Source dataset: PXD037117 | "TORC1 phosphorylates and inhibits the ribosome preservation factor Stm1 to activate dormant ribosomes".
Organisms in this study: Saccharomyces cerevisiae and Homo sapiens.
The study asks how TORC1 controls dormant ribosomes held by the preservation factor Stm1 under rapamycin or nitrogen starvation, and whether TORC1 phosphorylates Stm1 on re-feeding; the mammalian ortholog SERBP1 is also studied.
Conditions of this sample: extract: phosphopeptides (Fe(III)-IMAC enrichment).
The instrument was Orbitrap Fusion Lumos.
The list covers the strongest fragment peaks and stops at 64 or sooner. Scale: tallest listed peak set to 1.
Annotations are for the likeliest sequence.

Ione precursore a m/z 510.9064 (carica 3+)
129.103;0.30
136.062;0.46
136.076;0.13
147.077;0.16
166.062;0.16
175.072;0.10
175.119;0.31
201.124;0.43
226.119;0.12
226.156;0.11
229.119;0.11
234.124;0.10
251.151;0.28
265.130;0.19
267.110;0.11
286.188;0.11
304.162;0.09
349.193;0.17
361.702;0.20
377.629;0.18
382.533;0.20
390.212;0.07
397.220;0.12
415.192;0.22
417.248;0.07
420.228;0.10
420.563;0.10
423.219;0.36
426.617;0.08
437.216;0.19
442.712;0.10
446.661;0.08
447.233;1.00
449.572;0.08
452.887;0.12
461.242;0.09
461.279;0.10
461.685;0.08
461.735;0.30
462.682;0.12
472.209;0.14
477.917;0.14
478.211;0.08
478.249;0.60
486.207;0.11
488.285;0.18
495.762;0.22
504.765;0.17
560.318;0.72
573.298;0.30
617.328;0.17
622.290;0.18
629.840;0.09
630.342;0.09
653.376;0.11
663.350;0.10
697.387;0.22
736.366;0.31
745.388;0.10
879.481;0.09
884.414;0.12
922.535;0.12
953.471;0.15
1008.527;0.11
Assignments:
175.119 y1 +R
390.212 y3 +QS
447.233 y4 +G
560.318 y5 +I
697.387 y6 +H
349.193 y6 2+
622.290 y10 2+
415.192 y10 3+
452.887 y11 3+ +L
175.072 b2 +SS
486.207 b8 2+
397.220 y7-NH3 2+
879.481 y8-H3PO4
1008.527 y9-H3PO4
504.765 y9-H3PO4 2+
573.298 y10-H3PO4 2+
629.840 y11-H3PO4 2+
736.366 b7-H3PO4
437.216 b8-H3PO4 2+
147.077 a2
478.249 precursor-H3PO4 3+
201.124 internal SL
251.151 internal LH
267.110 internal HE
630.342 y11-H3PO4 2+ iso1
Leading candidate: SSLHES(+79.97)LHIGQSR - 99%
Molecular formula: C60H100N21O24P
Theoretical neutral mass: 1529.6988 Da
Error: -0.9 ppm
Explained intensity: 52%
Precursor neutral mass: 1529.697 Da